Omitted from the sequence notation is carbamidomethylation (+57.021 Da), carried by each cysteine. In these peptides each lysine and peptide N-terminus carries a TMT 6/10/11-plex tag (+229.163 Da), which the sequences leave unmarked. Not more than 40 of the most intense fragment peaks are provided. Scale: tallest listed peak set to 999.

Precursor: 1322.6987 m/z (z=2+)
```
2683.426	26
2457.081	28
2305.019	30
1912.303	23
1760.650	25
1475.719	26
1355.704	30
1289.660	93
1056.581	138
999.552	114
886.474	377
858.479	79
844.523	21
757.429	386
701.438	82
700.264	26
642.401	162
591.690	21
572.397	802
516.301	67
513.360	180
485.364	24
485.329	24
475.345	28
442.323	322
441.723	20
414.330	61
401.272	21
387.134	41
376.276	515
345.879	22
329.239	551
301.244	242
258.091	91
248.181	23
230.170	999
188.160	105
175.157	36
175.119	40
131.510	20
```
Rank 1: VLAEN[+0.9840]EIGIGEPCETTEPVK (0.99)
Chemical formula: C109[13C]8H192N24[15N]2O40S; Calculated mass: 2643.3719 Da; Mass error: +4.1 ppm; Bond coverage: 14 of 19; Protein match: Titin (Ttn, A2ASS6); Position in protein: 29228-29247; Species: Mus musculus; Residues the ladder does not order: G10-E11, P12-T16
Interpreted peaks:
```
2683.426	26 "?"
2457.081	28 "?"
2305.019	30 "?"
1912.303	23 "?"
1760.650	25 "?"
1475.719	26 "y11"
1355.704	30 "?"
1289.660	93 "y9"
1056.581	138 "b8"
999.552	114 "b7"
886.474	377 "b6"
858.479	79 "a6"
844.523	21 "?"
757.429	386 "b5"
701.438	82 "y4"
700.264	26 "?"
642.401	162 "b4"
591.690	21 "?"
572.397	802 "y3"
516.301	67 "?"
513.360	180 "b3"
485.364	24 "a3"
485.329	24 "?"
475.345	28 "y2"
442.323	322 "b2"
441.723	20 "?"
414.330	61 "a2"
401.272	21 "?"
387.134	41 "internal EPC"
376.276	515 "y1"
345.879	22 "?"
329.239	551 "b1"
301.244	242 "a1"
258.091	91 "internal PC"
248.181	23 "?"
230.170	999 "cleaved tag"
188.160	105 "?"
175.157	36 "?"
175.119	40 "?"
131.510	20 "?"
```

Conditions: Species of origin: Mus musculus. The sample: strain: C57BL/6 background; material: tibialis anterior muscle; health: mixed: healthy and Duchenne muscular dystrophy models; multiplexed genotypes: wild type, mdx, mdx52 (3 mice each); fraction: IEF fraction 10. The proteins were cleaved with trypsin. Fragment spectra were generated by HCD and measured on Q Exactive.